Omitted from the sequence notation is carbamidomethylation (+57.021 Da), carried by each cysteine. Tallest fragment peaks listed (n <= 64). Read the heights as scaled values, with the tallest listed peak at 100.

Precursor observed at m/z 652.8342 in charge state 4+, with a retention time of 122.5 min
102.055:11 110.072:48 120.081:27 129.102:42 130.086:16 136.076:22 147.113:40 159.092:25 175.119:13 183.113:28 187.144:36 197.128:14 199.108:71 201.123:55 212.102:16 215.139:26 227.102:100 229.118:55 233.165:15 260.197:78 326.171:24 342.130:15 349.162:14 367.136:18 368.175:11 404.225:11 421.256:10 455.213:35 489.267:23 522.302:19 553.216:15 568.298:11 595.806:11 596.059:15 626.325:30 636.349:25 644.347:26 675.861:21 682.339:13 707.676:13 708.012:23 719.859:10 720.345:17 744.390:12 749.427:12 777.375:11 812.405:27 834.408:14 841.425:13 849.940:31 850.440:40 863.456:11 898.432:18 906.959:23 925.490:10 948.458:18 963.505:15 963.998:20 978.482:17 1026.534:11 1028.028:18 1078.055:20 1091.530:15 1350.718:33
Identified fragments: no assignments
Ranked matches: unknown

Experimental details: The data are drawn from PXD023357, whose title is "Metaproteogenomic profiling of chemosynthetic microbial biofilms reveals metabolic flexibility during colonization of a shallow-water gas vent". The sample: organism: microbial mat metagenome (Epsilon- and Gammaproteobacteria); material: filamentous microbial biofilm; setting: shallow-water marine gas vent, about 3 m depth; extract: total protein, Laemmli buffer and urea, in-gel trypsin digest; method: label-free nanoLC-MS/MS, C18, Q Exactive HF, data-dependent acquisition. Proteins were digested with trypsin.